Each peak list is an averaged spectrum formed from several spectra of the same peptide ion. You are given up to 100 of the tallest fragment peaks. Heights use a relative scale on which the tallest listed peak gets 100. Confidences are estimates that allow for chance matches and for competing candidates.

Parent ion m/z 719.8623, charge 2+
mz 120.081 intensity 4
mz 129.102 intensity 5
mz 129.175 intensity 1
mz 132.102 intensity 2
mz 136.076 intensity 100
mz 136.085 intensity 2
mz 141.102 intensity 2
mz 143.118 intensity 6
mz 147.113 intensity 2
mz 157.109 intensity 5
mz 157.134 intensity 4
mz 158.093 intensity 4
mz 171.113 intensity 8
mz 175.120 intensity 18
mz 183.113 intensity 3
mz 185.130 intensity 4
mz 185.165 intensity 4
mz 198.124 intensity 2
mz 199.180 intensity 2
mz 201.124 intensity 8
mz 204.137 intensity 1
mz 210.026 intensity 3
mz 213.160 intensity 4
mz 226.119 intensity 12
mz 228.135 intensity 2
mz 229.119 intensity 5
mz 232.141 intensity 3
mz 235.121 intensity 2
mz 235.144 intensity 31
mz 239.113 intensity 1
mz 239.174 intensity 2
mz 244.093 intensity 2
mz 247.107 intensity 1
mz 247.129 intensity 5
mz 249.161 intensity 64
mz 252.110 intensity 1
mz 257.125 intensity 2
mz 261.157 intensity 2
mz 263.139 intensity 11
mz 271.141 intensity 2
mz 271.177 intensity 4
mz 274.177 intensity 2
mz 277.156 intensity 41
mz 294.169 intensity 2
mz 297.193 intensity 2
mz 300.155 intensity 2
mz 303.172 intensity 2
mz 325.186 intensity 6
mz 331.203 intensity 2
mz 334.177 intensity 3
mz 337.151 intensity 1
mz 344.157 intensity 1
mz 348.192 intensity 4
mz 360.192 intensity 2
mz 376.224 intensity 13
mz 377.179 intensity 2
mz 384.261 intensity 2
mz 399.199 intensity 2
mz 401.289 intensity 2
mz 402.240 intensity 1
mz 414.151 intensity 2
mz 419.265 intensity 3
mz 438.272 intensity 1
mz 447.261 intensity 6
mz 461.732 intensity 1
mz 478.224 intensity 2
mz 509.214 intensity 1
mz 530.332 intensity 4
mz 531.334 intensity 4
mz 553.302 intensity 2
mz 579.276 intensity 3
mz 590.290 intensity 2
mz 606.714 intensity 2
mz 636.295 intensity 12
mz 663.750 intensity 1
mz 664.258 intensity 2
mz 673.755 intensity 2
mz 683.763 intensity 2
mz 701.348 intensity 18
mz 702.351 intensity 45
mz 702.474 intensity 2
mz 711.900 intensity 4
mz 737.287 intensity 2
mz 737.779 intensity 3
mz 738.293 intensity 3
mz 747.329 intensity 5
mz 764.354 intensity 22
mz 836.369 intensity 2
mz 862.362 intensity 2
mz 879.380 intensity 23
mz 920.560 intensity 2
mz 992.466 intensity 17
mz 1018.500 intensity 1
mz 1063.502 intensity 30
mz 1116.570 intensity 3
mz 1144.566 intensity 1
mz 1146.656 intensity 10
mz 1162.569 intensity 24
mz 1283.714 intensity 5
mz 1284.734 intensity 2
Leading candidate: YIVALDQGTTSS[+27.9949]R (low, 50%); alternatively YIVALDQGTTS[+27.9949]SR (low, 50%)
Positional isomers that this scan does not fully resolve.
Protein match: Glycerol kinase (glpK, P0A6F3)
Taxon: Escherichia coli
Fragment assignments under the best match:
  136.08 imm. Y
  249.16 a2
  277.16 b2
  1063.50 y10
  1162.57 y11
  879.38 y8
  764.35 y7
  175.12 y1
  992.47 y9
  376.22 b3
  636.30 y6
  171.11 internal VA
  201.12 internal LD-CO
  143.12 internal VA-CO
  447.26 b4
  157.11 y1-H2O
  747.33 y7-NH3
  229.12 internal LD
  158.09 y1-NH3
  185.17 internal IV-CO
  185.13 internal AL
  157.13 internal AL-CO
  213.16 internal IV
  419.27 a4
  579.28 y5
  244.09 internal DQ
  377.18 y3
  300.16 internal ALD
  478.22 y4
  862.36 y8-NH3
  1144.57 y11-H2O

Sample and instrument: Sample source (organism): Escherichia coli. The experiment used HCD for fragmentation.